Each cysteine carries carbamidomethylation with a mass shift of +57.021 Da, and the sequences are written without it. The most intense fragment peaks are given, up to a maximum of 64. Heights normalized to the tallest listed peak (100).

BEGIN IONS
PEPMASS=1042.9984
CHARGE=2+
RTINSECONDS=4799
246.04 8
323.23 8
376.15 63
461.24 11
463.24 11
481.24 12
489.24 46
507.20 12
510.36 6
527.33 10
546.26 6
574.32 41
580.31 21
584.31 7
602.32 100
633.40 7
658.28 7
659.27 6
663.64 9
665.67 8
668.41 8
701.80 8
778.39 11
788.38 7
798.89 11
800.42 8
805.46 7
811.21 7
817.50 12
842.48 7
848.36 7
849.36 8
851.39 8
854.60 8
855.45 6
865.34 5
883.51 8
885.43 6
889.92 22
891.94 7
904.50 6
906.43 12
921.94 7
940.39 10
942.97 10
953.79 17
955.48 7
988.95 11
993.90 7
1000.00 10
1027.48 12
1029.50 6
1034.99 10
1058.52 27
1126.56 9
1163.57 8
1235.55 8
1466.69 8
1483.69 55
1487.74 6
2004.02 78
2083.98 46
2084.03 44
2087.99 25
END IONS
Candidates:
1. DM[+15.9949]IILPEMVGSM[+15.9949]VGVYNGK - probable
Calculated mass: 2083.9992 Da
Precursor mass error: -8.1 ppm
Backbone bonds with an ion: 7 of 18
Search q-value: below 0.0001
Protein: Small ribosomal subunit protein uS19 (RPS15, Q56K10)
Location: 82-100
Species: Bos taurus
Observed mass: 2083.982 Da
Order taken from the database: D1-I3, P6-M8, G10-G14, Y16-K19
Fragment annotation:
b3: 376.15
a4: 461.24
y4: 481.24
b4: 489.24
y5: 580.31
b5-H2O: 584.31
b5: 602.32
y15++: 798.89
y10: 1027.48
b9: 1058.52
y11: 1126.56
y14: 1483.69

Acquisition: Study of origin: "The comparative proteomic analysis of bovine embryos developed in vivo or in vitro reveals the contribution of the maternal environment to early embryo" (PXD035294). The sample material stems from Bos taurus. Peptides were generated by digestion with trypsin. Mass spectrometer: timsTOF.